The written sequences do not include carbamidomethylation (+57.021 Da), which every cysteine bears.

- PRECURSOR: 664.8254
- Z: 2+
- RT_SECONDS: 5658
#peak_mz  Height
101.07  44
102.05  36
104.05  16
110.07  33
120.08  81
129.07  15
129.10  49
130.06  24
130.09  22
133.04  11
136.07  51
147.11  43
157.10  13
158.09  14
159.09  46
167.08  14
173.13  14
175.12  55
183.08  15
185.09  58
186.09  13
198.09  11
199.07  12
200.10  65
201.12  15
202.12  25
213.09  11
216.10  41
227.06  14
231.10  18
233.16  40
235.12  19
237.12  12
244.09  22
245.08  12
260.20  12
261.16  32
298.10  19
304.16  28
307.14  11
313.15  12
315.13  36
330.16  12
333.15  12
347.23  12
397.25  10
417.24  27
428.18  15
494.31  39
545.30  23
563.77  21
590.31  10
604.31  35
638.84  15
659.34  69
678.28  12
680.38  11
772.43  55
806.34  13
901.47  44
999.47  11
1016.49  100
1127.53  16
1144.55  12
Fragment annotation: y1 +R 175.12; y2 +E 304.16; y3 +L 417.24; y4 +Q 545.30; y5 +N 659.34; y6 +L 772.43; y7 +E 901.47; y8 +D 1016.49; y9 +Q 1144.55; b2 +(ac)-AA 185.09; b3 +Q 313.15; b4 +D 428.18; y1-NH3 158.09; y8-NH3 999.47; y9-NH3 1127.53; y9-H2O 2+ 563.77; b2-H2O 167.08; a2 157.10; int. AQD 315.13; imm(Q) 101.07; imm(E) 102.05
Leading candidate: (ac)-AAQDELNQLER
P(correct): 99%
Mods: acetylation on the N-terminus | Calculated monoisotopic mass: 1327.6368 Da | Mass error: -0.4 ppm | Cleavages seen: 9 of 10 | From protein: Ecm29 proteasome adaptor and scaffold (ECPAS, A0A671YEI5) | Protein positions: 2-12 | Neutral mass: 1327.636 Da | Residues the ladder does not order: A1-A2

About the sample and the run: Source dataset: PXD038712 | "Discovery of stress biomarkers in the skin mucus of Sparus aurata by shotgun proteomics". Sample organism: Sparus aurata. The peptides come from proteins digested with trypsin. Measured on Q Exactive.